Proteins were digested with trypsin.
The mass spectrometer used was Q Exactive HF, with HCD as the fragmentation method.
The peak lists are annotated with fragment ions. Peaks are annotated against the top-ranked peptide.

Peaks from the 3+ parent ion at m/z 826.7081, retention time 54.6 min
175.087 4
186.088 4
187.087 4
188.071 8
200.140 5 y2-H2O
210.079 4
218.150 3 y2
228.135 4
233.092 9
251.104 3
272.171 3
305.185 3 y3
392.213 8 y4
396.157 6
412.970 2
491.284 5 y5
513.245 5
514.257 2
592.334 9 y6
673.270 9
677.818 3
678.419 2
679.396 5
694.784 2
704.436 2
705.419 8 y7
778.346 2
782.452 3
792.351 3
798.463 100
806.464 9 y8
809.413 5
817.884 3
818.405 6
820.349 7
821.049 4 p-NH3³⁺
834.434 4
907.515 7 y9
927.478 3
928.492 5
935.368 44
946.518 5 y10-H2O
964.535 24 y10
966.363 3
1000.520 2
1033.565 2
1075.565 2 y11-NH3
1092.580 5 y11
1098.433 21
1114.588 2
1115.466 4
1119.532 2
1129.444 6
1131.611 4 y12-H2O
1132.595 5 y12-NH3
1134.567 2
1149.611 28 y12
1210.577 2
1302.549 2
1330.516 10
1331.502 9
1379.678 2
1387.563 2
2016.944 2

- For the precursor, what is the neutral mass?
  Mass (neutral) 2477.102 Da, computed as (m/z − 1.00728) × 3.

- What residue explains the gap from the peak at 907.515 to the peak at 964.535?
  gap=57.020; residue=glycine (G); residue mass=57.021

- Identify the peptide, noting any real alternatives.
  NYGGYYFDYWGQGTTLTVSSAK (prob. 0.90)

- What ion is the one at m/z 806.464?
  It is y8 at m/z 806.464: the last 8 residues (TLTVSSAK), charge 1+.